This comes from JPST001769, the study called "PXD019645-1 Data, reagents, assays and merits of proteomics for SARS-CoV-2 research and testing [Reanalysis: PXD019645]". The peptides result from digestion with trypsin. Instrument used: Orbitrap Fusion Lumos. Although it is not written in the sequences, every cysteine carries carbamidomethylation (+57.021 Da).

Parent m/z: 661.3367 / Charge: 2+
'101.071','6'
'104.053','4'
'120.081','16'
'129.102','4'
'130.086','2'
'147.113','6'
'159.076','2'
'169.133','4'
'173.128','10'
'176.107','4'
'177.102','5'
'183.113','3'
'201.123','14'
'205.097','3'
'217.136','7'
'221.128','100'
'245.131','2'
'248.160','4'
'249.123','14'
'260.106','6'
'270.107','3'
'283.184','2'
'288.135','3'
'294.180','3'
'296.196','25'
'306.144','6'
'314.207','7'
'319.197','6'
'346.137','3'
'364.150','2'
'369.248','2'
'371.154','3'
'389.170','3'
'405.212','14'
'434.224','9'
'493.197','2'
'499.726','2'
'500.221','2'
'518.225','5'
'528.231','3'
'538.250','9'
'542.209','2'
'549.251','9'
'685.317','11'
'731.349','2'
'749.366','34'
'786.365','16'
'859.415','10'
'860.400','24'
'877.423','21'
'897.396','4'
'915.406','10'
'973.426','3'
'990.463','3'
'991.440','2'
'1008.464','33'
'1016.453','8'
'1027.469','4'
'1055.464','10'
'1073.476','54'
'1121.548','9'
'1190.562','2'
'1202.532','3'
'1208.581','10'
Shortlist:
1. LSLMQSLDDATK 99%
Calculated monoisotopic mass: 1320.6595 Da
Precursor mass error: -0.5 ppm
Explained intensity: 44%
Backbone bonds with an ion: 10 of 11
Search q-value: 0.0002
Order not fixed by the main ion series: S6-L7
Fragment assignments: 749.366: y7, 1008.464: y9, 296.196: b3-H2O, 860.400: y8-NH3, 877.423: y8, 201.123: b2, 173.128: a2, 1208.581: y11, 859.415: y8-H2O, 549.251: y5, 1121.548: y10, 434.224: y4, 314.207: b3, 217.136: internal-LM-CO, 319.197: y3, 101.071: imm(Q), 260.106: internal-MQ, 147.113: y1, 248.160: y2, 129.102: y1-H2O, 104.053: imm(M), 183.113: b2-H2O, 990.463: y9-H2O, 130.086: y1-NH3, 991.440: y9-NH3, 731.349: y7-H2O, 245.131: internal-LM, 1190.562: y11-H2O